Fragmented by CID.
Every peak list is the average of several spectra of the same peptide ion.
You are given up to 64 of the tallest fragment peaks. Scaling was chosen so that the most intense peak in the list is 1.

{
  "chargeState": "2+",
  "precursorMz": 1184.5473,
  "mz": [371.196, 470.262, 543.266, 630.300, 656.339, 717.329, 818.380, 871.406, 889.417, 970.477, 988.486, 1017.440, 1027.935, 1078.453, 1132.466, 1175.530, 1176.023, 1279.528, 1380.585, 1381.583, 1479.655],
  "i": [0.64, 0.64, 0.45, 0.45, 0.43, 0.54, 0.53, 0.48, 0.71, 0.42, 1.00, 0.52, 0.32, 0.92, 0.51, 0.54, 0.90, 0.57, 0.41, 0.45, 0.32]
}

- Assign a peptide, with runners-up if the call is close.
  LVTGGDSSTAVTFDC(+57.02)NSWVHSK (0.99)

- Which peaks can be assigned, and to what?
  371.196 y3, 470.262 y4, 656.339 y5, 1017.440 y8, 1132.466 y9, 1279.528 y10, 1380.585 y11, 1479.655 y12, 1027.935 y19^2+, 1078.453 y20^2+, 543.266 b6, 630.300 b7, 717.329 b8, 818.380 b9, 889.417 b10, 988.486 b11, 871.406 b10-18, 970.477 b11-18, 1175.530 precursor-18^2+, 1176.023 precursor-17^2+, 1381.583 y11 isotope